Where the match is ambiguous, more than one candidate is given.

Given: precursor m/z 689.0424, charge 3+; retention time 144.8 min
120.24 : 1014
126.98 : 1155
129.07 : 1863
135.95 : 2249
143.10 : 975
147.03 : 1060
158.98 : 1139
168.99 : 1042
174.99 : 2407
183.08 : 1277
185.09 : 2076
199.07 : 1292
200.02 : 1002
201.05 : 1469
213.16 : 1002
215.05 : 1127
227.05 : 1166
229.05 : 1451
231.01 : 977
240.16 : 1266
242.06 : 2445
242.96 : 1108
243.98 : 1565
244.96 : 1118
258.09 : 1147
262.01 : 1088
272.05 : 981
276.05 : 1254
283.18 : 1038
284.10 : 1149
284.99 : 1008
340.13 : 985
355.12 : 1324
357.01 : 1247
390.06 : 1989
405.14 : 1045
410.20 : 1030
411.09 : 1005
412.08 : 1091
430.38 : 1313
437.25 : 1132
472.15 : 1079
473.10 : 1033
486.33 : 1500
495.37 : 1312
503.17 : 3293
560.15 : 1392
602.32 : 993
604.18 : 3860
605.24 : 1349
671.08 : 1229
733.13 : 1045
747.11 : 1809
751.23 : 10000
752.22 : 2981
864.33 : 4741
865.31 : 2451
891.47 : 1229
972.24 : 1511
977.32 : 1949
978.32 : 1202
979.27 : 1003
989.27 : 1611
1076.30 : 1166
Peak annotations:
  174.99 y1
  262.01 y2
  390.06 y3
  503.17 y4
  604.18 y5
  751.23 y6
  864.33 y7
  276.05 b2
  405.14 b3
  747.11 b6
  989.27 b8
  495.37 b8++
  243.98 y2-H2O
  605.24 y5 isotope
  752.22 y6 isotope
  865.31 y7 isotope
Leading candidate: FQEK(carb)GNLEVLLFTIQSR (0.90)
Chemical formula: C93H149N25O28
Intensity explained: 42%
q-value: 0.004
From protein: Spectrin beta chain, erythrocytic (SPTB, P11277)
Protein positions: 356-372
Protein's organism: Homo sapiens
Observed mass: 2064.105 Da
Residues the ladder does not order: F1-Q2, K4-N6, L7-E8, V9-L10

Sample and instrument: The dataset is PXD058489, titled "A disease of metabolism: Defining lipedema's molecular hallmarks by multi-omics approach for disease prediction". The biological source of the sample is Homo sapiens. Recorded for this sample: run type: fraction series; material: subcutaneous adipose tissue; fraction: gel slice 1. Cleavage enzyme: trypsin. Instrument for these spectra: Orbitrap Fusion Lumos. The fragment scans are low resolution (about ±0.5 m/z).